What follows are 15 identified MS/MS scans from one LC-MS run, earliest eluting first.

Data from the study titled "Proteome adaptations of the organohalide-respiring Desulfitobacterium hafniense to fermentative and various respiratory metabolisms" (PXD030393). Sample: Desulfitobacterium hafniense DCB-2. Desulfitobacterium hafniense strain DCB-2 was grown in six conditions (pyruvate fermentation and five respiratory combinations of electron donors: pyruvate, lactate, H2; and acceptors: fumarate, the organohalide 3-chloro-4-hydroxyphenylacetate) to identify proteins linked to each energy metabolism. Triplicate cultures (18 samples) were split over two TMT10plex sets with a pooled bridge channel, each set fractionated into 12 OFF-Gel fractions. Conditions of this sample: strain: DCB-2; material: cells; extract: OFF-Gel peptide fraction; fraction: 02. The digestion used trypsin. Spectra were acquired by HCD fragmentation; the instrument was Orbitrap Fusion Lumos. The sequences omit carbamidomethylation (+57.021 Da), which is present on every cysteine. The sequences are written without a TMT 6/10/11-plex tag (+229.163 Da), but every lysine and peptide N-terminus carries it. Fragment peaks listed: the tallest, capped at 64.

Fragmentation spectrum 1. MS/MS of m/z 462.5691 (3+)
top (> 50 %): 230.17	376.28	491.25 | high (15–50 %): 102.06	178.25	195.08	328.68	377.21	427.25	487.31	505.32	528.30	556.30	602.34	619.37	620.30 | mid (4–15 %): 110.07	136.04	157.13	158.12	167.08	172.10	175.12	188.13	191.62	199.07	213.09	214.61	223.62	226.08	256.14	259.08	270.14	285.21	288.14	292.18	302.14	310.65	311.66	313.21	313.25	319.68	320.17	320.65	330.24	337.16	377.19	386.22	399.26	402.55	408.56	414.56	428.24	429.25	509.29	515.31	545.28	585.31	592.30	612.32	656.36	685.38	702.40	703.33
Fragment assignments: 376.28 y1 +K, 505.32 y2 +E, 619.37 y3 +N, 256.14 y4^3 +M[Oxidation], 377.21 b1 +M[Oxidation], 491.25 b2 +N, 620.30 b3 +E, 487.31 y2-H2O, 602.34 y3-NH3, 702.40 y4-CH4SO, 427.25 b2-CH4SO, 556.30 b3-CH4SO, 703.33 b4-CH4SO, 592.30 a3, 102.06 immonium E, 230.17 tag ion
Best candidate: M[Oxidation]NEM[Oxidation]NEK, almost certain
Mass error: +8.8 ppm; Bonds covered: 6 of 6; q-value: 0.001

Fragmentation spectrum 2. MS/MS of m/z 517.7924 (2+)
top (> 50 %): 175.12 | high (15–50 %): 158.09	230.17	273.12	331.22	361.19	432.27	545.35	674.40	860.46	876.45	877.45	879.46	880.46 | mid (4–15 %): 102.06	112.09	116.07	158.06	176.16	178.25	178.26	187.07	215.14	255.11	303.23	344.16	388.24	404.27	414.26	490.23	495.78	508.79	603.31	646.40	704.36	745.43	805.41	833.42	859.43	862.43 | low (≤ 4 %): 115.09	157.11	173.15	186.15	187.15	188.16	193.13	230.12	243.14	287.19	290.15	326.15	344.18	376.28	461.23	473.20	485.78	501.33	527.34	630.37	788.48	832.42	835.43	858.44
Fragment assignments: 175.12 y1 +R, 290.15 y2 +D, 361.19 y3 +A, 490.23 y4 +E, 603.31 y5 +I, 704.36 y6 +T, 331.22 b1 +T, 432.27 b2 +T, 545.35 b3 +I, 674.40 b4 +E, 745.43 b5 +A, 860.46 b6 +D, 157.11 y1-H2O, 158.09 y1-NH3, 273.12 y2-NH3, 344.16 y3-NH3, 473.20 y4-NH3, 414.26 b2-H2O, 527.34 b3-H2O, 303.23 a1, 404.27 a2, 646.40 a4, 508.79 precursor-H2O^2, 187.07 internal AD, 187.15 internal TI-CO, 215.14 internal TI, 243.14 internal IE, 344.18 internal TIE, 102.06 immonium E, 112.09 immonium R-NH3, 230.17 tag ion
Best candidate: TTIEADR, almost certain
Mass error: +9.2 ppm; Bonds covered: 6 of 6; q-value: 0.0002

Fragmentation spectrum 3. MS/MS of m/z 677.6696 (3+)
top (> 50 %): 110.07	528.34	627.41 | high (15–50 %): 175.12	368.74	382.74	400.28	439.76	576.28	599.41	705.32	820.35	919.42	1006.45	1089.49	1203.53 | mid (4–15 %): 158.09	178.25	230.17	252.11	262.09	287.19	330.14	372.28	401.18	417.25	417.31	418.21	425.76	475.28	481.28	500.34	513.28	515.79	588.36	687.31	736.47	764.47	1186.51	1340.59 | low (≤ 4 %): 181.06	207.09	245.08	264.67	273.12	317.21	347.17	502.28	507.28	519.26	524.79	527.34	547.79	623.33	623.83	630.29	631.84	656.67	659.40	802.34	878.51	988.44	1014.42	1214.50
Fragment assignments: 175.12 y1 +R, 347.17 y3 +GD, 418.21 y4 +A, 519.26 y5 +T, 576.28 y6 +G, 705.32 y7 +E, 820.35 y8 +D, 919.42 y9 +V, 1006.45 y10 +S, 287.19 b1 +G, 400.28 b2 +I, 528.34 b3 +Q, 627.41 b4 +V, 764.47 b5 +H, 382.74 b5^2, 878.51 b6 +N, 439.76 b6^2, 513.28 b7^2 +M[Oxidation], 158.09 y1-NH3, 273.12 y2-NH3, 330.14 y3-NH3, 401.18 y4-NH3, 687.31 y7-H2O, 802.34 y8-H2O, 988.44 y10-H2O, 1089.49 y11-CH4SO, 1203.53 y12-CH4SO, 1340.59 y13-CH4SO, 547.79 b8-H2O^2, 372.28 a2, 500.34 a3, 599.41 a4, 736.47 a5, 245.08 internal DE, 252.11 internal HN, 262.09 internal NM[Oxidation], 110.07 immonium H, 230.17 tag ion
Best candidate: GIQVHNM[Oxidation]SVDEGTAGDR, almost certain
Mass error: +8.8 ppm; Bonds covered: 15 of 16; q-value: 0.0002

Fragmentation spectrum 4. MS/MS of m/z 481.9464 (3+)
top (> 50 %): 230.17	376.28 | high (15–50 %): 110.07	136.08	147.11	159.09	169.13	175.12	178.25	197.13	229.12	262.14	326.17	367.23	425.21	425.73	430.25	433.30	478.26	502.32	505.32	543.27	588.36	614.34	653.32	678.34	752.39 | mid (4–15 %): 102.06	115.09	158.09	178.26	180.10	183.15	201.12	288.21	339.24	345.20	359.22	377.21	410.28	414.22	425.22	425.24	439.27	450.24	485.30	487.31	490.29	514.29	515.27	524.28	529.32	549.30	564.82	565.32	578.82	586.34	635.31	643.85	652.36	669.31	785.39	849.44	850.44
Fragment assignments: 175.12 y1 +R, 288.21 y2 +I, 359.22 b1 +E, 430.25 b2 +A, 529.32 b3 +V, 514.29 b7^2, 578.82 b8^2 +E, 158.09 y1-NH3, 785.39 y6-NH3, 102.06 immonium E, 230.17 tag ion
Best candidate: EAVLNRDEIR, highly likely
Mass error: +8.9 ppm; Bonds covered: 6 of 9; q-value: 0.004

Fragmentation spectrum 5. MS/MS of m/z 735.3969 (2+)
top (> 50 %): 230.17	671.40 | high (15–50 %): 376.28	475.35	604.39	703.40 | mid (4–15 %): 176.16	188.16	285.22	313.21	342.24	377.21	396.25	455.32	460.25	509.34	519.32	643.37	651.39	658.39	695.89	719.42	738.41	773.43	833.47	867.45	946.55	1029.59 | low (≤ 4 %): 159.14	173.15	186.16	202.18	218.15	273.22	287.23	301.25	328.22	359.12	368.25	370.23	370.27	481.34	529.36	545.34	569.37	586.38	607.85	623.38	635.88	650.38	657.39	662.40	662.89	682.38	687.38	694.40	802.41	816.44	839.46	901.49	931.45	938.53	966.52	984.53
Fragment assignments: 376.28 y1 +K, 475.35 y2 +V, 604.39 y3 +E, 719.42 y4 +D, 833.47 y5 +N, 946.55 y6 +I, 377.21 b1 +M[Oxidation], 586.38 y3-H2O, 816.44 y5-NH3, 1029.59 y7-CH4SO, 460.25 b2-CH4SO, 687.38 b4-CH4SO, 802.41 b5-CH4SO, 931.45 b6-CH4SO, 703.40 precursor-CH4SO^2, 230.17 tag ion
Best candidate: M[Oxidation]M[Oxidation]INDEVK, almost certain
Mass error: +8.2 ppm; Bonds covered: 7 of 7; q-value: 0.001

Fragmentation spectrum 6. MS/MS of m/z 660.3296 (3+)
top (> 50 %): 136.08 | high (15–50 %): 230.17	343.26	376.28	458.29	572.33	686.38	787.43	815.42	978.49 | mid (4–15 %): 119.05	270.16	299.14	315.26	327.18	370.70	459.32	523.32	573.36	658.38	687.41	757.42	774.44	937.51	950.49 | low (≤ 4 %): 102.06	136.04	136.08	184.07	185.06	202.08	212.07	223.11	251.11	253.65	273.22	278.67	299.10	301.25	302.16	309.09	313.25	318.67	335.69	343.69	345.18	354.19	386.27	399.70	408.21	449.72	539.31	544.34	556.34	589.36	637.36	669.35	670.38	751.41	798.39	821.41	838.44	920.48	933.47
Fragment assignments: 376.28 y1 +K, 523.32 y2 +M[Oxidation], 637.36 y3 +N, 751.41 y4 +N, 838.44 y5 +S, 343.26 b1 +I, 458.29 b2 +D, 572.33 b3 +N, 686.38 b4 +N, 815.42 b5 +E, 978.49 b6 +Y, 459.32 y2-CH4SO, 253.65 y2-NH3^2, 573.36 y3-CH4SO, 687.41 y4-CH4SO, 774.44 y5-CH4SO, 821.41 y5-NH3, 937.51 y6-CH4SO, 669.35 b4-NH3, 798.39 b5-NH3, 315.26 a1, 544.34 a3, 658.38 a4, 787.43 a5, 950.49 a6, 184.07 internal SN-H2O, 202.08 internal SN, 223.11 internal YS-CO, 251.11 internal YS, 102.06 immonium E, 136.08 immonium Y, 230.17 tag ion
Best candidate: IDNNEYYSNNM[Oxidation]K, almost certain
Mass error: +8.2 ppm; Bonds covered: 11 of 11; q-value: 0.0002

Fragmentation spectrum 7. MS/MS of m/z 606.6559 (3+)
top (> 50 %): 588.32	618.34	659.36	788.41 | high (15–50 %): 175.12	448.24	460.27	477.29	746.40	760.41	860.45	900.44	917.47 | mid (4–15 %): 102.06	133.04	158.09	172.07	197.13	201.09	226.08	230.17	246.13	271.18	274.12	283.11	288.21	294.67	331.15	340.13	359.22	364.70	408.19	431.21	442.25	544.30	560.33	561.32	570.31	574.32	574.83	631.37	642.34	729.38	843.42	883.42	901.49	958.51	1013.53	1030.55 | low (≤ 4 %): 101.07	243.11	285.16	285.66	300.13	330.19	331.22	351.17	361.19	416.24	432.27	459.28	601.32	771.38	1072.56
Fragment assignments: 175.12 y1 +R, 288.21 y2 +L, 448.24 y3 +C, 561.32 y4 +I, 618.34 y5 +G, 746.40 y6 +Q, 860.45 y7 +N, 917.47 y8 +G, 1030.55 y9 +L, 359.22 b1 +E, 460.27 b2 +T, 588.32 b3 +Q, 659.36 b4 +A, 788.41 b5 +E, 901.49 b6 +L, 958.51 b7 +G, 1072.56 b8 +N, 158.09 y1-NH3, 271.18 y2-NH3, 431.21 y3-NH3, 544.30 y4-NH3, 601.32 y5-NH3, 729.38 y6-NH3, 843.42 y7-NH3, 900.44 y8-NH3, 1013.53 y9-NH3, 442.25 b2-H2O, 570.31 b3-H2O, 642.34 b4-NH3, 771.38 b5-NH3, 331.22 a1, 432.27 a2, 560.33 a3, 631.37 a4, 760.41 a5, 172.07 internal GN, 201.09 internal AE, 243.11 internal NQ, 246.13 internal IC-CO, 274.12 internal IC, 285.16 internal LGN, 300.13 internal GNQ, 331.15 internal GIC, 101.07 immonium Q, 102.06 immonium E, 133.04 immonium C(cam), 230.17 tag ion
Best candidate: ETQAELGNQGICLR, almost certain
Mass error: +8.5 ppm; Bonds covered: 13 of 13; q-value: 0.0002

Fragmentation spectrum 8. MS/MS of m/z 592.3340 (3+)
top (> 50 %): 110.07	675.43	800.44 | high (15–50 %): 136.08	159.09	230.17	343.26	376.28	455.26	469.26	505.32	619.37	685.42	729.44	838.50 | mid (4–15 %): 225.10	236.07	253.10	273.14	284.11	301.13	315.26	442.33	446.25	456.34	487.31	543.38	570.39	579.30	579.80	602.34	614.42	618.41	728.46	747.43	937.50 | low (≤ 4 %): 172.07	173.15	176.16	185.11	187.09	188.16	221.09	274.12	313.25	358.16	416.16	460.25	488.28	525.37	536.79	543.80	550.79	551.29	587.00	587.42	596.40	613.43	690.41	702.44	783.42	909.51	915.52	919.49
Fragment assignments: 376.28 y1 +K, 505.32 y2 +E, 618.41 y3 +L, 675.43 y4 +G, 838.50 y5 +Y, 488.28 y6^2 +H, 343.26 b1 +I, 456.34 b2 +L, 570.39 b3 +N, 685.42 b4 +D, 800.44 b5 +D, 937.50 b6 +H, 469.26 b6^2, 550.79 b7^2 +Y, 579.30 b8^2 +G, 487.31 y2-H2O, 536.79 y7-H2O^2, 783.42 b5-NH3, 919.49 b6-H2O, 460.25 b6-H2O^2, 315.26 a1, 909.51 a6, 221.09 internal YG, 225.10 internal DH-CO, 253.10 internal DH, 273.14 internal HY-CO, 301.13 internal HY, 358.16 internal HYG, 416.16 internal DHY, 110.07 immonium H, 136.08 immonium Y, 230.17 tag ion, 551.29 b7^2+i, 579.80 b8^2+i
Best candidate: ILNDDHYGLEK, almost certain
Mass error: +7.6 ppm; Bonds covered: 10 of 10; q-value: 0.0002

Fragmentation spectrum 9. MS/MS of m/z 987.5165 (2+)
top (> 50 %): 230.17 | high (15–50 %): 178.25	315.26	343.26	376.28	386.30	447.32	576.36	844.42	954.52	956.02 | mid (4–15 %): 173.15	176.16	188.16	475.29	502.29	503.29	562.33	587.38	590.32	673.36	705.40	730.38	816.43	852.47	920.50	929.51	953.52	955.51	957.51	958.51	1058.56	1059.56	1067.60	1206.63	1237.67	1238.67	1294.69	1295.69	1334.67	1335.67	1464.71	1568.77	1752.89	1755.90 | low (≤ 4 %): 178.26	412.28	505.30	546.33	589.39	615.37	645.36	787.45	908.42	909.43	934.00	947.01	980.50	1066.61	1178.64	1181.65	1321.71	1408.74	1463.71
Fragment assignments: 376.28 y1 +K, 447.32 y2 +A, 576.36 y3 +E, 705.40 y4 +E, 852.47 y5 +F, 953.52 y6 +T, 1066.61 y7 +I, 1237.67 y9 +GN, 343.26 b1 +L, 503.29 b2 +C, 590.32 b3 +S, 908.42 b6 +M[Oxidation]GN, 673.36 b4-CH4SO, 730.38 b5-CH4SO, 844.42 b6-CH4SO, 957.51 b7-CH4SO, 1058.56 b8-CH4SO, 1334.67 b10-CH4SO, 1463.71 b11-CH4SO, 315.26 a1, 475.29 a2, 562.33 a3, 955.51 precursor-CH4SO^2, 230.17 tag ion, 909.43 b6+i, 954.52 y6+i, 958.51 b7-CH4SO+i, 1059.56 b8-CH4SO+i, 1238.67 y9+i, 1464.71 b11-CH4SO+i
Best candidate: LCSM[Oxidation]GNITFEEAK, almost certain
Mass error: +9.1 ppm; Bonds covered: 11 of 12; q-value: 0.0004

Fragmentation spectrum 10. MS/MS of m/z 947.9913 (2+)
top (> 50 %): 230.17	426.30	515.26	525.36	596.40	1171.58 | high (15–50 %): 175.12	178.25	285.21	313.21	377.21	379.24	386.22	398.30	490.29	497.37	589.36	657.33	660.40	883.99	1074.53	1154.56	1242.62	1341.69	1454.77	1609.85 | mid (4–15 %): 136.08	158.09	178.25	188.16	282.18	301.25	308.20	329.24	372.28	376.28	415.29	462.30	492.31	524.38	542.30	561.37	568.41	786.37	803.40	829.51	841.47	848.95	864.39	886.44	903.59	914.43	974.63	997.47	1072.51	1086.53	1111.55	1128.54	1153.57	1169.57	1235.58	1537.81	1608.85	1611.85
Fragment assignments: 175.12 y1 +R, 1235.58 y10, 377.21 b1 +M[Oxidation], 490.29 b2 +L, 589.36 b3 +V, 660.40 b4 +A, 158.09 y1-NH3, 386.22 y3-CH4SO, 515.26 y4-CH4SO, 864.39 y7-CH4SO, 1074.53 y9-CH4SO, 1171.58 y10-CH4SO, 1242.62 y11-CH4SO, 1341.69 y12-CH4SO, 1454.77 y13-CH4SO, 426.30 b2-CH4SO, 525.36 b3-CH4SO, 596.40 b4-CH4SO, 903.59 b7-CH4SO, 974.63 b8-CH4SO, 462.30 a2, 561.37 a3, 136.08 immonium Y, 230.17 tag ion
Best candidate: M[Oxidation]LVAPPLAYDEQM[Oxidation]R, highly likely
Mass error: +7.9 ppm; Bonds covered: 5 of 13; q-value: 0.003

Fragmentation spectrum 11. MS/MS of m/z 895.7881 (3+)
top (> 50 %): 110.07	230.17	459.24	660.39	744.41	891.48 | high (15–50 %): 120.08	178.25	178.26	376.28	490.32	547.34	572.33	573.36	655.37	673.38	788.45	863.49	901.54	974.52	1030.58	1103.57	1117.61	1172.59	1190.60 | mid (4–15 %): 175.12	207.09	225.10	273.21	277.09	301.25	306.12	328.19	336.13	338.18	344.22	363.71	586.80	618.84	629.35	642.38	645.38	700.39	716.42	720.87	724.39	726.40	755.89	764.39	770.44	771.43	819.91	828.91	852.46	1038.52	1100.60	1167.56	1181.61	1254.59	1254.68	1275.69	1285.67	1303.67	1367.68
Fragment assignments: 376.28 y1 +K, 490.32 y2 +N, 724.39 y4 +SM[Oxidation], 852.46 y5 +Q, 1181.61 y8 +SEL, 344.22 b1 +N, 459.24 b2 +D, 572.33 b3 +L, 673.38 b4 +T, 744.41 b5 +A, 891.48 b6 +F, 1038.52 b7 +M[Oxidation], 1167.56 b8 +E, 1254.59 b9 +S, 1367.68 b10 +L, 573.36 y3-CH4SO, 660.39 y4-CH4SO, 788.45 y5-CH4SO, 901.54 y6-CH4SO, 1030.58 y7-CH4SO, 1117.61 y8-CH4SO, 1254.68 y9-CH4SO, 655.37 b4-H2O, 726.40 b5-H2O, 974.52 b7-CH4SO, 1103.57 b8-CH4SO, 1190.60 b9-CH4SO, 645.38 a4, 716.42 a5, 863.49 a6, 207.09 internal HS-H2O, 225.10 internal HS, 277.09 internal M[Oxidation]E, 338.18 internal SLH, 110.07 immonium H, 120.08 immonium F, 230.17 tag ion
Best candidate: NDLTAFM[Oxidation]ESLHSELQSM[Oxidation]NK, almost certain
Mass error: +8.7 ppm; Bonds covered: 15 of 18; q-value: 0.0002

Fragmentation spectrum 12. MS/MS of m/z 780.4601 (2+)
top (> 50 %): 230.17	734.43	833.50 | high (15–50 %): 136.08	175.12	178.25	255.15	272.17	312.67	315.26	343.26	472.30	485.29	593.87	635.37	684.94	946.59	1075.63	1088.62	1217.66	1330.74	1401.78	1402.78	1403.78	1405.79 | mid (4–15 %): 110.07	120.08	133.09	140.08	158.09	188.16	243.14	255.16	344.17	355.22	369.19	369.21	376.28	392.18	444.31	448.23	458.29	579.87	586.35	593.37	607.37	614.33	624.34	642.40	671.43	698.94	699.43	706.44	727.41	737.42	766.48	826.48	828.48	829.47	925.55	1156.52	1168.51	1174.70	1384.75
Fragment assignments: 175.12 y1 +R, 272.17 y2 +P, 485.29 y4 +VN, 614.33 y5 +E, 727.41 y6 +I, 826.48 y7 +V, 925.55 y8 +V, 1088.62 y9 +Y, 1217.66 y10 +E, 343.26 b1 +L, 472.30 b2 +E, 635.37 b3 +Y, 734.43 b4 +V, 833.50 b5 +V, 946.59 b6 +I, 1075.63 b7 +E, 1174.70 b8 +V, 158.09 y1-NH3, 255.15 y2-NH3, 369.19 y3-NH3, 315.26 a1, 444.31 a2, 607.37 a3, 706.44 a4, 243.14 internal IE, 392.18 internal EYV, 136.08 immonium Y, 230.17 tag ion
Best candidate: LEYVVIEVNPR, almost certain
Mass error: +8.6 ppm; Bonds covered: 10 of 10; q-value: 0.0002

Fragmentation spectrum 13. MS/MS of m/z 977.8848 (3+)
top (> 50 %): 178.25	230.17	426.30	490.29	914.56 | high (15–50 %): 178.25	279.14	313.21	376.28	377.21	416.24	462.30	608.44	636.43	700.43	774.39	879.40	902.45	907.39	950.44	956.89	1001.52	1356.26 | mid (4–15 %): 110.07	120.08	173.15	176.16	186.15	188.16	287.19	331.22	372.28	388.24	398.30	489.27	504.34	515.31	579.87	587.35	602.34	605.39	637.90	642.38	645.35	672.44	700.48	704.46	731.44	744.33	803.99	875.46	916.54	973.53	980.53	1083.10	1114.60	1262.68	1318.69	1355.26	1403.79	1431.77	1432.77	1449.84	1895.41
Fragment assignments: 376.28 y1 +K, 504.34 y2 +Q, 605.39 y3 +T, 704.46 y4 +V, 980.53 y6 +M[Oxidation]E, 287.19 b1 +G, 416.24 b2 +E, 515.31 b3 +V, 602.34 b4 +S, 774.39 b6 +GD, 902.45 b7 +Q, 1001.52 b8 +V, 1114.60 b9 +I, 1318.69 b11 +FG, 1431.77 b12 +I, 916.54 y6-CH4SO, 388.24 a2, 973.53 a8, 1403.79 a12, 120.08 immonium F, 230.17 tag ion, 1432.77 b12+i
Best candidate: GEVSGDQVIFGIYKM[Oxidation]EVTQK, almost certain
Mass error: +10.0 ppm; Bonds covered: 15 of 19; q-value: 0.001

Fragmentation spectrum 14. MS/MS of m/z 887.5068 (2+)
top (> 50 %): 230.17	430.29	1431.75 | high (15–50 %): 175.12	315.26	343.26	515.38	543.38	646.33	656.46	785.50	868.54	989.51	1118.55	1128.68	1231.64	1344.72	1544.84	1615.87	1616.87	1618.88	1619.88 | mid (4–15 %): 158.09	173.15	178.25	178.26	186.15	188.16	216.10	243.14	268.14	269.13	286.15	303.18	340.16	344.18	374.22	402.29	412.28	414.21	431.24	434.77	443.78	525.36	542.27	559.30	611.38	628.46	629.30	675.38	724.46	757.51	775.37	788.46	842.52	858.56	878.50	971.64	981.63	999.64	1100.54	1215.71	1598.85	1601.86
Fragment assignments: 175.12 y1 +R, 303.18 y2 +Q, 374.22 y3 +A, 431.24 y4 +G, 559.30 y5 +Q, 646.33 y6 +S, 775.37 y7 +E, 989.51 y9 +TL, 1118.55 y10 +E, 1231.64 y11 +L, 1344.72 y12 +L, 1431.75 y13 +S, 343.26 b1 +L, 430.29 b2 +S, 543.38 b3 +L, 656.46 b4 +L, 785.50 b5 +E, 999.64 b7 +TL, 1128.68 b8 +E, 1215.71 b9 +S, 158.09 y1-NH3, 286.15 y2-NH3, 414.21 y4-NH3, 542.27 y5-NH3, 629.30 y6-NH3, 1100.54 y10-H2O, 412.28 b2-H2O, 525.36 b3-H2O, 868.54 b6-H2O, 981.63 b7-H2O, 315.26 a1, 402.29 a2, 515.38 a3, 628.46 a4, 757.51 a5, 971.64 a7, 878.50 precursor-H2O^2, 216.10 internal SQ, 243.14 internal LE, 344.18 internal LET, 230.17 tag ion
Best candidate: LSLLETLESQGAQR, almost certain
Mass error: +8.7 ppm; Bonds covered: 12 of 13; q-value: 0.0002

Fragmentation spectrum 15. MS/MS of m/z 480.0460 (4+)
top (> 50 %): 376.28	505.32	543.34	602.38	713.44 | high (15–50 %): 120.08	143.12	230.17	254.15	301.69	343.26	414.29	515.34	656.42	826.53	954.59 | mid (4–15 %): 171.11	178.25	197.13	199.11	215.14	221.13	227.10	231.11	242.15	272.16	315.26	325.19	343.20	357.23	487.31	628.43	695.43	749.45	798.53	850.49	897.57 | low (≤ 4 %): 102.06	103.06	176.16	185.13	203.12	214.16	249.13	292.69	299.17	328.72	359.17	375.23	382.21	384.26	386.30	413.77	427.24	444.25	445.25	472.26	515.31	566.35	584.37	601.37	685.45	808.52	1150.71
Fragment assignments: 376.28 y1 +K, 505.32 y2 +E, 602.38 y3 +P, 301.69 y3^2, 749.45 y4 +F, 375.23 y4^2, 850.49 y5 +T, 343.26 b1 +L, 414.29 b2 +A, 543.34 b3 +E, 656.42 b4 +L, 713.44 b5 +G, 826.53 b6 +L, 897.57 b7 +A, 954.59 b8 +G, 487.31 y2-H2O, 584.37 y3-H2O, 292.69 y3-H2O^2, 695.43 b5-H2O, 808.52 b6-H2O, 1150.71 b10-H2O, 315.26 a1, 386.30 a2, 515.34 a3, 628.43 a4, 685.45 a5, 798.53 a6, 143.12 internal LG-CO, 171.11 internal LG, 185.13 internal LA, 197.13 internal IT-H2O, 199.11 internal PE-CO, 215.14 internal IT, 221.13 internal TF-CO, 227.10 internal PE, 231.11 internal TF-H2O, 242.15 internal GLA, 249.13 internal TF, 254.15 internal GIT-H2O, 272.16 internal GIT, 299.17 internal GLAG, 343.20 internal AGIT, 102.06 immonium E, 120.08 immonium F, 230.17 tag ion
Best candidate: LAELGLAGITFPEK, almost certain
Mass error: +8.4 ppm; Bonds covered: 13 of 13; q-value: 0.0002